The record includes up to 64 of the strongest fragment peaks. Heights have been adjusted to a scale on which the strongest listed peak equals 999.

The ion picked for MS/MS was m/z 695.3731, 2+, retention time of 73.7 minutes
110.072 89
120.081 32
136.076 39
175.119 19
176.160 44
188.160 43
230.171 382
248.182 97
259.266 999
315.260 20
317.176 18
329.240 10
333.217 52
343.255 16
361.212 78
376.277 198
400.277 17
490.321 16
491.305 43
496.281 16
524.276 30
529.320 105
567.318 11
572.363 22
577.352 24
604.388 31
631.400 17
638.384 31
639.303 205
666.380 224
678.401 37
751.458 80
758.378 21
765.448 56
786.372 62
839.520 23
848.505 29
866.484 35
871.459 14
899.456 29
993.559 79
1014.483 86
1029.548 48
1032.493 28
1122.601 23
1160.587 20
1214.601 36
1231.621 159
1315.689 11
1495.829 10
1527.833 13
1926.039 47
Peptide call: [+229.1629]-MYDFLDK[+229.1629]
Chance of being right: 0.90
Calculated mass: 1388.7416 Da | Error: -7.1 ppm | Share of listed intensity explained: 38% | Backbone bonds with an ion: 6 of 6 | Precursor neutral mass: 1388.732 Da | Order not shown by the fragments: none
Identified fragments:
120.081 immonium F
136.076 immonium Y
230.171 cleaved tag
333.217 a1
361.212 b1
376.277 y1
491.305 y2
496.281 a2
524.276 b2
604.388 y3
639.303 b3
751.458 y4
758.378 a4
786.372 b4
866.484 y5
871.459 a5
899.456 b5
1014.483 b6
1029.548 y6

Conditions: Organism(s): Bacillus subtilis PY79. Conditions of this sample: strain: PY79; material: mature spores; extract: high pH reversed-phase peptide fraction; fraction: 5. The protease here was trypsin. Measurements were performed with Orbitrap Fusion as the instrument.